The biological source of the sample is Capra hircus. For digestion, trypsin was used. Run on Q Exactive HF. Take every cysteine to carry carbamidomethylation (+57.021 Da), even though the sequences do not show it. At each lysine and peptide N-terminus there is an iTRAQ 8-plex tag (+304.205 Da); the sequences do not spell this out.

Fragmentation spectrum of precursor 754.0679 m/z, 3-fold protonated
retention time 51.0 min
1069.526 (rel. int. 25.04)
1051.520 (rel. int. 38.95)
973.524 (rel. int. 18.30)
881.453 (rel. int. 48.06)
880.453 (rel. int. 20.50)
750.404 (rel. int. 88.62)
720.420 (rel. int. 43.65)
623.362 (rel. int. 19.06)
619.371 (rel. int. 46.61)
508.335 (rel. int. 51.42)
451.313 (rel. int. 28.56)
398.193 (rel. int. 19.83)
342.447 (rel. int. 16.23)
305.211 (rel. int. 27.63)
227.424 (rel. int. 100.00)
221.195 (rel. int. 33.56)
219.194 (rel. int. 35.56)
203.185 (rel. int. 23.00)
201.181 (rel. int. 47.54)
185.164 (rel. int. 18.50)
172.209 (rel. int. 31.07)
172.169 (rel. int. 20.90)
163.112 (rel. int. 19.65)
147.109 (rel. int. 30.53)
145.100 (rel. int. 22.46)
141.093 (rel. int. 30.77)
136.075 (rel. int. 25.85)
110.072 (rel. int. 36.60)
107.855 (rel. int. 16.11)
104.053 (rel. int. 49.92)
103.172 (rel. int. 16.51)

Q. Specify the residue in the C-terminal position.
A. Lysine (K)

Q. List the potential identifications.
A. GSLGMMTSVLVCPDGK (confidence 99%)

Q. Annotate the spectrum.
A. 104.053 = Imm-M | 305.211 = intact tag | 451.313 = y1 | 508.335 = y2 | 619.371 = b4 | 623.362 = y3 | 720.420 = y4 | 750.404 = b5 | 880.453 = y5 | 881.453 = b6 | 1051.520 = b8-H2O | 1069.526 = b8

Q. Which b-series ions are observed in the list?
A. b4, b5, b6 and b8.

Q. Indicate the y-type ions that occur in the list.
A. y1, y2, y3, y4 and y5.

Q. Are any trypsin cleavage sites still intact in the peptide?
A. Zero.

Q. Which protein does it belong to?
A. Isocitrate dehydrogenase [NADP] (IDH1, A0A452F4R6), residues 286 to 301 (not unique: other genes encoding it, 1).